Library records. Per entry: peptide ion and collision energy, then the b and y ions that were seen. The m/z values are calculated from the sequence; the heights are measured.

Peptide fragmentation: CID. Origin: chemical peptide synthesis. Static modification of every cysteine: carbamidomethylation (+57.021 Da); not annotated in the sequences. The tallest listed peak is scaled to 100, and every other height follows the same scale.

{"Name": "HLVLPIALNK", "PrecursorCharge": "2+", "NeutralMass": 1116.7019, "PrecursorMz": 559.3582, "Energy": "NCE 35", "peak_mz": [251.150, 261.156, 279.684, 280.681, 328.211, 337.223, 350.219, 372.742, 374.240, 384.753, 429.284, 434.287, 445.277, 463.303, 486.305, 490.829, 560.355, 655.414, 673.440, 744.477, 768.498, 857.561, 867.566, 971.604, 980.650], "I": [47, 5, 1, 1, 1, 1, 15, 2, 3, 1, 1, 1, 5, 16, 1, 1, 1, 32, 5, 11, 37, 10, 100, 5, 20], "ion": ["b2", "y2", "y5++", "b5++", "y6++", "b6++", "b3", "b7++", "y3", "y7++", "b8++", "y8++", "y4", "b4", "b9++", "y9++", "b5", "y6", "b6", "b7", "y7", "b8", "y8", "b9", "y9"]}

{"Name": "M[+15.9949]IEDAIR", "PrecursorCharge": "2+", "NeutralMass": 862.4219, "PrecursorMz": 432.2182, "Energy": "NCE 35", "peak_mz": [175.119, 261.127, 288.203, 302.158, 358.701, 359.240, 390.169, 474.267, 505.196, 576.233, 603.310, 689.317, 716.394], "I": [10, 20, 8, 1, 1, 9, 16, 24, 4, 3, 100, 4, 7], "ion": ["y1", "b2", "y2", "y5++", "y6++", "y3", "b3", "y4", "b4", "b5", "y5", "b6", "y6"]}

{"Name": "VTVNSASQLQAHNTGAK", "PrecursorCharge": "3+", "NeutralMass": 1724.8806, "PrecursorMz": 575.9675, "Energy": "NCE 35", "peak_mz": [188.613, 201.123, 275.171, 300.192, 314.164, 349.683, 376.219, 413.712, 414.235, 470.254, 501.267, 534.283, 577.799, 613.318, 618.820, 627.321, 656.834, 659.336, 675.842, 698.358, 713.855, 726.365, 754.876, 763.390, 787.394, 790.395, 813.913, 826.417, 900.479, 939.501, 1028.537, 1067.559, 1099.574, 1154.591, 1225.628, 1312.660], "I": [1, 7, 1, 1, 1, 1, 1, 1, 3, 3, 2, 3, 1, 18, 1, 1, 22, 1, 1, 2, 58, 1, 37, 100, 1, 1, 20, 1, 1, 1, 1, 1, 1, 1, 1, 1], "ion": ["y4++", "b2", "y3", "b3", "y6++", "y7++", "y4", "y8++", "b4", "y9++", "b5", "y10++", "y11++", "y12++", "b12++", "y6", "y13++", "b7", "b13++", "y7", "y14++", "b14++", "b15++", "y15++", "b8", "b16++", "y16++", "y8", "b9", "y9", "b10", "y10", "b11", "y11", "y12", "y13"]}

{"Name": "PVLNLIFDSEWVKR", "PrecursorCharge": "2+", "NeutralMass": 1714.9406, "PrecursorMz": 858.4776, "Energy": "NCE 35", "peak_mz": [303.214, 310.213, 402.282, 424.255, 460.235, 533.769, 537.340, 588.362, 590.311, 646.854, 650.424, 703.875, 717.404, 760.417, 771.422, 797.492, 804.436, 809.951, 912.519, 919.463, 999.551, 1066.532, 1128.594, 1179.616, 1292.700, 1314.673, 1406.743, 1413.741, 1519.827, 1541.836, 1618.895], "I": [3, 5, 3, 11, 1, 1, 20, 13, 2, 3, 10, 8, 4, 42, 1, 4, 50, 6, 16, 31, 1, 100, 3, 63, 14, 2, 14, 3, 6, 1, 1], "ion": ["y2", "b3", "y3", "b4", "y7++", "y8++", "b5", "y4", "y9++", "y10++", "b6", "y11++", "y5", "y12++", "b13++", "b7", "y6", "y13++", "b8", "y7", "b9", "y8", "b10", "y9", "y10", "b11", "y11", "b12", "y12", "b13", "y13"]}

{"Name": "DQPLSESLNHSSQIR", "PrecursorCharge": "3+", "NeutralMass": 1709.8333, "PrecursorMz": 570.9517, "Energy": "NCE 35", "peak_mz": [175.119, 244.093, 252.150, 288.203, 295.666, 341.146, 364.196, 416.262, 421.217, 454.230, 477.759, 503.294, 521.275, 541.262, 585.797, 590.326, 604.781, 629.313, 648.297, 670.304, 685.855, 727.385, 734.381, 757.336, 798.410, 841.427, 870.420, 954.512, 984.463, 1041.544, 1257.618, 1295.586], "I": [1, 7, 1, 1, 1, 1, 1, 1, 1, 1, 1, 1, 1, 1, 1, 1, 1, 4, 1, 1, 2, 1, 100, 1, 1, 1, 1, 1, 1, 1, 1, 1], "ion": ["y1", "b2", "y4++", "y2", "y5++", "b3", "y6++", "y3", "y7++", "b4", "y8++", "y4", "y9++", "b5", "y10++", "y5", "b11++", "y11++", "b12++", "b6", "y12++", "y6", "y13++", "b7", "y14++", "y7", "b8", "y8", "b9", "y9", "y11", "b12"]}

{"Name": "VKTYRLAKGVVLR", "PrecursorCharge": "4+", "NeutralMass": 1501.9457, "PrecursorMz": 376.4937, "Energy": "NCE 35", "peak_mz": [114.589, 144.605, 243.674, 246.644, 254.494, 278.173, 285.864, 329.218, 339.878, 371.750, 372.901, 381.237, 416.756, 428.292, 443.619, 480.803, 486.340, 492.282, 506.343, 509.314, 543.361, 558.848, 587.875, 608.382, 638.398, 648.383, 664.924, 671.456, 702.446, 742.493, 761.467, 832.504, 855.577, 1017.620, 1116.689], "I": [1, 1, 1, 1, 1, 1, 3, 3, 2, 1, 1, 5, 2, 9, 3, 60, 27, 2, 10, 27, 100, 10, 23, 2, 52, 1, 1, 6, 1, 1, 2, 4, 1, 1, 1], "ion": ["b2++", "y2++", "y4++", "b4++", "b6+++", "b7+++", "y8+++", "b3", "b9+++", "y7++", "b10+++", "b6++", "b7++", "y8++", "b12+++", "b8++", "y4", "b4", "y9++", "b9++", "y5", "b10++", "y10++", "b11++", "y11++", "b5", "b12++", "y6", "y12++", "y7", "b6", "b7", "y8", "b9", "b10"]}

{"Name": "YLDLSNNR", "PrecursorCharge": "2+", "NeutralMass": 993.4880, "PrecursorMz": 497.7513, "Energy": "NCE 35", "peak_mz": [175.119, 277.155, 289.162, 302.164, 359.678, 392.182, 403.205, 416.220, 490.237, 505.266, 592.298, 603.321, 706.341, 718.348, 820.384, 831.432], "I": [1, 24, 2, 1, 1, 24, 7, 1, 28, 2, 3, 15, 1, 100, 1, 3], "ion": ["y1", "b2", "y2", "y5++", "y6++", "b3", "y3", "y7++", "y4", "b4", "b5", "y5", "b6", "y6", "b7", "y7"]}

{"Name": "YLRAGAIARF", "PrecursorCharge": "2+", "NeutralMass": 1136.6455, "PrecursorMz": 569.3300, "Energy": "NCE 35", "peak_mz": [166.086, 277.155, 281.161, 289.176, 322.187, 353.206, 373.221, 393.224, 408.740, 431.256, 433.256, 486.791, 487.798, 504.293, 506.309, 561.314, 577.346, 632.352, 634.367, 705.404, 745.436, 816.473, 861.505, 972.574, 974.589], "I": [2, 10, 1, 1, 4, 1, 2, 9, 1, 12, 29, 89, 62, 7, 11, 10, 5, 18, 43, 100, 60, 59, 1, 1, 1], "ion": ["y1", "b2", "b5++", "y5++", "y2", "y7++", "b7++", "y3", "b8++", "y8++", "b3", "b9++", "y9++", "b4", "y4", "b5", "y5", "b6", "y6", "y7", "b7", "b8", "y8", "b9", "y9"]}